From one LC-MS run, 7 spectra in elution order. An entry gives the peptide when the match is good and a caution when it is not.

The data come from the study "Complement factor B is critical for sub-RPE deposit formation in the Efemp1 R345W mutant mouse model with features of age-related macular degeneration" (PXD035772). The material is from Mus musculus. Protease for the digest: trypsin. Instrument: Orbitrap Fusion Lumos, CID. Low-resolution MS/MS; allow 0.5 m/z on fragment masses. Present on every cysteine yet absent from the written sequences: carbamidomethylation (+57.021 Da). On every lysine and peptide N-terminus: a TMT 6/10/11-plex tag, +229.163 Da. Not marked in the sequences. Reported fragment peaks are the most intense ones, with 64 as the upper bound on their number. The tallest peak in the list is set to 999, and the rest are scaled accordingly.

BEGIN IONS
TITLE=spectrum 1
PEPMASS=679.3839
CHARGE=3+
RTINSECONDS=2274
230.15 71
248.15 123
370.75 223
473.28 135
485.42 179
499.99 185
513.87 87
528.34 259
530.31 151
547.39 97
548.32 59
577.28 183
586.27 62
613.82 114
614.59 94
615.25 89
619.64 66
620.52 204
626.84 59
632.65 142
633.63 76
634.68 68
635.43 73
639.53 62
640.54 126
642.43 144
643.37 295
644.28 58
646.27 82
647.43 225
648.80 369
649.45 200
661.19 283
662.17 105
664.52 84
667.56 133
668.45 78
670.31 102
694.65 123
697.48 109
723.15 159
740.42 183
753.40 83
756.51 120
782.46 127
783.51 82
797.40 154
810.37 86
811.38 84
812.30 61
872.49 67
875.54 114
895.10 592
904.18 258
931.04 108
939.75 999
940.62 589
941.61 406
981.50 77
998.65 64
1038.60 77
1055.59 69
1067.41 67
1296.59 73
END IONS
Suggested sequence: GQAGFPGGPGSPGLPGPK
P(correct): 60%
Other candidates: GQAGFPGGPGSPGPLGPK (25%)
These differ by one swap of neighbours.
Peak labels (top candidate): 370.75: y(5)²⁺; 473.28: y(2); 499.99: b(9)²⁺; 528.34: b(10)²⁺; 530.31: y(3); 620.52: b(12)²⁺; 648.80: b(13)²⁺; 740.42: y(5); 782.46: b(16)²⁺; 797.40: y(6); 875.54: y(17)²⁺; 981.50: y(8); 998.65: b(9); 1038.60: y(9); 1055.59: b(10); 1296.59: b(13)

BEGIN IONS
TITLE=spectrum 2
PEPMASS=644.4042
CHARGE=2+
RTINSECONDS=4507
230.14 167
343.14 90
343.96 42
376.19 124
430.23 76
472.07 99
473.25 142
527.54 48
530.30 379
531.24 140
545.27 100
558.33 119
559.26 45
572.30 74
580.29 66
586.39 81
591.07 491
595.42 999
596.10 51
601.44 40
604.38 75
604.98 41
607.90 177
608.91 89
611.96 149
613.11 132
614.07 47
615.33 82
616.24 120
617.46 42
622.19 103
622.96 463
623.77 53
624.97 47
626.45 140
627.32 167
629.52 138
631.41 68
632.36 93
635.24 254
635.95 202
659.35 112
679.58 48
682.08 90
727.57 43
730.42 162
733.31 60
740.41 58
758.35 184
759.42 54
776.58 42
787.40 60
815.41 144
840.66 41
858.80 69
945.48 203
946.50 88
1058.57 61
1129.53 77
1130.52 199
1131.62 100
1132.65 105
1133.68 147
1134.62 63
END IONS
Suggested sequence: LSQTVGPK
P(correct): 99%
Precursor error: -2.0 ppm
Intensity explained: 29%
Protein: Nascent polypeptide-associated complex subunit alpha, muscle-specific form (Naca, P70670)
Peak labels: 343.14: b(1); 376.19: y(1); 430.23: b(2); 473.25: y(2); 530.30: y(3) or a(3); 558.33: b(3); 559.26: b(3)+i; 631.41: a(4); 635.24: precursor-H2O²⁺; 659.35: b(4); 730.42: y(5); 740.41: b(5)-H2O; 758.35: b(5); 759.42: b(5)+i; 787.40: a(6); 815.41: b(6); 945.48: y(7); 946.50: y(7)+i

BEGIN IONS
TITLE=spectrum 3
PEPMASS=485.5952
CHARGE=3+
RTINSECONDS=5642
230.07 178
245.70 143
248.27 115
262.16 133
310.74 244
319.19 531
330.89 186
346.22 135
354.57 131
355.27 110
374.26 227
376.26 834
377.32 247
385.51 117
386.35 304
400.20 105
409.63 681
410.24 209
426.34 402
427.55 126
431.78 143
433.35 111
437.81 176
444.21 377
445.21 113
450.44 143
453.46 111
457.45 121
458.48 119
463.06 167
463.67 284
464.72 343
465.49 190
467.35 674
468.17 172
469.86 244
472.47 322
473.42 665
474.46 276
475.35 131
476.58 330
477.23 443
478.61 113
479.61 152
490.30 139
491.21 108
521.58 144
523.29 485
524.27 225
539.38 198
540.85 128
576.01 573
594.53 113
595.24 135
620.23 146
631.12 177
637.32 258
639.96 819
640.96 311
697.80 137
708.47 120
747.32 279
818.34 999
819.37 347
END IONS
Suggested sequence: QEMEAFNK
P(correct): 95%
Precursor error: -0.2 ppm
Intensity explained: 28%
Protein: Spectrin beta chain (Sptbn2, Q68FG2)
Peak labels: 319.19: y(3)²⁺; 374.26: b(4)²⁺; 376.26: y(1); 377.32: y(1)+i; 409.63: b(5)²⁺; 490.30: y(2); 637.32: y(3); 708.47: y(4); 747.32: b(4); 818.34: b(5); 819.37: b(5)+i

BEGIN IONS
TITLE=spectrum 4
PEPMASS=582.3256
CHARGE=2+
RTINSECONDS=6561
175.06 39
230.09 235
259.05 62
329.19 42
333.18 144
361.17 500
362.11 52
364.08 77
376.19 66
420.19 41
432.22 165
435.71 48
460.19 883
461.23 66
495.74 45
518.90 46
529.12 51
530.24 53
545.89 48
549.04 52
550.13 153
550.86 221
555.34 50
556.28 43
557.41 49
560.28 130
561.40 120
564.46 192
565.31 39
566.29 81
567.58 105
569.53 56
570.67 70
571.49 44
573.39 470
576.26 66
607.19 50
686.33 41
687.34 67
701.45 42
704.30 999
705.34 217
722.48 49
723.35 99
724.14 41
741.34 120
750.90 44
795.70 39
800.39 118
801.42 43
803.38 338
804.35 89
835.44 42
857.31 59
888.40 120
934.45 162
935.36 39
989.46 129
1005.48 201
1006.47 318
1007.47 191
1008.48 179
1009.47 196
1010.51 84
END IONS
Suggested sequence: MVPPSFTR
P(correct): 98%
Precursor error: -0.4 ppm
Intensity explained: 54%
Protein: Titin (Ttn, A2ASS6)
Peak labels: 175.06: y(1); 259.05: y(2)-NH3; 333.18: a(1); 361.17: b(1); 362.11: b(1)+i; 432.22: a(2); 460.19: b(2); 461.23: b(2)+i; 557.41: b(3); 573.39: precursor-H2O²⁺; 607.19: y(5); 686.33: y(6)-H2O; 687.34: y(6)-NH3; 704.30: y(6); 705.34: y(6)+i; 723.35: b(5)-H2O; 741.34: b(5); 803.38: y(7); 804.35: y(7)+i; 888.40: b(6); 989.46: b(7)

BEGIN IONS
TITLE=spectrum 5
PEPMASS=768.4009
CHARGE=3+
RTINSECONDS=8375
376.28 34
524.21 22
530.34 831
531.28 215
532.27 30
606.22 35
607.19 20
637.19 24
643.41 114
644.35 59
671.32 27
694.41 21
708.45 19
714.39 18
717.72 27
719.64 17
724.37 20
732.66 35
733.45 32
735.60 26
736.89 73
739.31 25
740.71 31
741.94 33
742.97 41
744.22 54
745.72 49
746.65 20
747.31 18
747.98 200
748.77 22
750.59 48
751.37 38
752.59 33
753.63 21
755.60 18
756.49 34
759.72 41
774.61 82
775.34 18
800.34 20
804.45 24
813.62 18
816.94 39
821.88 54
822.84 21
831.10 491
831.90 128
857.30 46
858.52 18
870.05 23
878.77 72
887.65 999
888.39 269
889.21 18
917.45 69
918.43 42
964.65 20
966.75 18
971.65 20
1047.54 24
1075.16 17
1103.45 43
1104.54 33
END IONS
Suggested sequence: ESCPTLGEGGDTGGLIPGK
P(correct): 99%
Precursor error: -3.1 ppm
Intensity explained: 63%
Protein: HEAT repeat-containing protein 5B (Heatr5b, Q8C547)
Peak labels: 376.28: y(1); 530.34: y(3); 531.28: y(3)+i; 606.22: b(3); 643.41: y(4); 644.35: y(4)+i; 750.59: y(14)²⁺; 756.49: y(5); 774.61: b(14)²⁺; 804.45: b(5); 831.10: b(15)²⁺; 887.65: b(16)²⁺; 917.45: b(6); 918.43: b(6)+i; 971.65: y(8); 1103.45: b(8); 1104.54: b(8)+i

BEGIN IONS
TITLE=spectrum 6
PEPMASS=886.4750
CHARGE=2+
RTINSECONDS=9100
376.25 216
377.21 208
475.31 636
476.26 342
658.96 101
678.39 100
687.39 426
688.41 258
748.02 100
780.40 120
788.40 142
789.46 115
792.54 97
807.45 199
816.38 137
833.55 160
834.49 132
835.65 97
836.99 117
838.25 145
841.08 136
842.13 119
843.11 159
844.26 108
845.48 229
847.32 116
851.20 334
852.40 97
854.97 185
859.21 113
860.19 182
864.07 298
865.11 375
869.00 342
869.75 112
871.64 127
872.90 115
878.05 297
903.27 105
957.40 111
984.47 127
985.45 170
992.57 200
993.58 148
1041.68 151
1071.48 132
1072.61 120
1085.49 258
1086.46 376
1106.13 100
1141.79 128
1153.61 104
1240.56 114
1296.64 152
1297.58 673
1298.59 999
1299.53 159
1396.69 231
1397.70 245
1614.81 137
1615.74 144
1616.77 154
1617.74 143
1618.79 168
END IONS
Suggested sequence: FVGSCGFTPDVK
P(correct): 99%
Precursor error: -1.5 ppm
Intensity explained: 29%
Protein: Transducin beta-like protein 2 (Tbl2, Q9R099)
Peak labels: 376.25: y(1); 377.21: b(1); 475.31: y(2); 687.39: y(4); 780.40: b(5); 788.40: y(5); 984.47: b(7); 992.57: y(7); 993.58: y(7)+i; 1085.49: b(8); 1296.64: y(10); 1297.58: b(10); 1396.69: b(11); 1397.70: b(11)+i

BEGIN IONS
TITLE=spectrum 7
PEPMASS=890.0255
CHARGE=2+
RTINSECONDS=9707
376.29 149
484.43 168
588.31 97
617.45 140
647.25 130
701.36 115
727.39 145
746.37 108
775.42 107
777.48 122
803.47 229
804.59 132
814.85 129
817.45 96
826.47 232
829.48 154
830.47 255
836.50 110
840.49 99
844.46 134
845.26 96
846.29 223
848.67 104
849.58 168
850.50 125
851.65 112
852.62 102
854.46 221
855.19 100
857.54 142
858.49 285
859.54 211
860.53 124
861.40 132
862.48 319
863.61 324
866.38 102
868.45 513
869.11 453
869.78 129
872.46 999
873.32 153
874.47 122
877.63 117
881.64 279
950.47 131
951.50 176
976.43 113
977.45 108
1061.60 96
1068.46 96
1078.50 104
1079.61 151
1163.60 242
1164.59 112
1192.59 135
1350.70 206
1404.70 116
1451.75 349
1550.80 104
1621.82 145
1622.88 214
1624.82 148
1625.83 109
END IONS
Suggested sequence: VTGTLQFGELQK
P(correct): 90%
Precursor error: +1.2 ppm
Intensity explained: 14%
Protein: Chondroitin sulfate proteoglycan 4 (Cspg4, Q8VHY0)
Peak labels: 376.29: y(1); 588.31: b(4); 617.45: y(3); 701.36: b(5); 746.37: y(4); 803.47: y(5); 804.59: y(5)+i; 829.48: b(6); 950.47: y(6); 976.43: b(7); 1061.60: y(7)-NH3; 1078.50: y(7)